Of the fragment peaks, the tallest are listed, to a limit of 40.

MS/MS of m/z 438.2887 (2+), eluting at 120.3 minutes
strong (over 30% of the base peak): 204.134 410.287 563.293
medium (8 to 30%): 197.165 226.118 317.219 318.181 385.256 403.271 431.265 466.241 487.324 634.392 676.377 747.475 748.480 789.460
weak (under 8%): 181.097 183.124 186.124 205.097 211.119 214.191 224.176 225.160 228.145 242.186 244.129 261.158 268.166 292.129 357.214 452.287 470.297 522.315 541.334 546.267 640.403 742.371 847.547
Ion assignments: y2 +GK = 204.134, y3 +I = 317.219, y5 +GL = 487.324, y6 +F = 634.392, y7 +I = 747.475, b2 +KI = 242.186, y2-H2O = 186.124, y5-NH3 = 470.297, b2-H2O = 224.176, b2-NH3 = 225.160, a2 = 214.191, int(IFG) = 318.181, int(IFGL) = 431.265
Possible peptides:
1) KIFGLIGK | 99%
Modified residues: none
Calculated mass: 874.5640 Da
Intensity explained: 33%
Bonds covered: 5 of 7
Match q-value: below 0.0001
Source protein: Shikimate dehydrogenase (NADP(+)) (aroE, Q8KBH8)
Neutral mass: 874.563 Da
Order not shown by the fragments: G4-L5, G7-K8
Likely co-fragmented peptide: VALDKLLPYQR (3+), giving y3 = 466.241, y4 = 563.293, b6 = 640.403, y5 = 676.377, y6 = 789.460

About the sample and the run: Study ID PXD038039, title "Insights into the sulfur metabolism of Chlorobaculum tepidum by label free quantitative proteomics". The material is from Chlorobaculum tepidum TLS. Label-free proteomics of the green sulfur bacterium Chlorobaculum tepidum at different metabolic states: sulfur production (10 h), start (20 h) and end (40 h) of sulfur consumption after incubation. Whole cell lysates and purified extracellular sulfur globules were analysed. Sample conditions: material: whole cell lysate; time: 40 hours post incubation. The digestion used trypsin. Fragmentation mode: HCD.